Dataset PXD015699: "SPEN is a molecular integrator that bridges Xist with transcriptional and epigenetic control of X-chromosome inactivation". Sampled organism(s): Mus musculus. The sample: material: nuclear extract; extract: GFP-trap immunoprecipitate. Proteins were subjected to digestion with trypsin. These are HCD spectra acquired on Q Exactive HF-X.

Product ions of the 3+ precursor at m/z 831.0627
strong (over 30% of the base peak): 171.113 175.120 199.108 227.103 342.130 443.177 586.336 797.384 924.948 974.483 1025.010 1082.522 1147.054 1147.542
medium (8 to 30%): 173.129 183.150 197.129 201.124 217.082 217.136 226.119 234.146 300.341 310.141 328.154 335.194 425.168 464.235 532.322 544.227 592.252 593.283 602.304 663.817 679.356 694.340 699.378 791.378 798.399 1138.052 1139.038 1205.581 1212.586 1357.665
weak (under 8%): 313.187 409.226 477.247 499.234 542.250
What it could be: {"TPEDTVGTFADRWKFFEETSK": "99%"}
Modifications: none | Bond coverage: 11 of 20 | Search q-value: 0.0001 | Protein's organism: Mus musculus | Neutral mass: 2490.166 Da | Residues whose order the peaks leave open: G7-D11, R12-F16, S20-K21
Ion assignments:
  234.146 y2
  335.194 y3
  464.235 y4
  593.283 y5
  679.356 y10^2
  924.948 y15^2
  974.483 y16^2
  1025.010 y17^2
  1082.522 y18^2
  1147.054 y19^2
  797.384 y20^3
  199.108 b2
  328.154 b3
  443.177 b4
  544.227 b5
  1138.052 y19-18^2
  310.141 b3-18
  425.168 b4-18
  171.113 a2
  173.129 internal TV-28
  201.124 internal TV
  217.082 internal DT
  227.103 internal PE
  342.130 internal PED
  542.250 internal PEDTV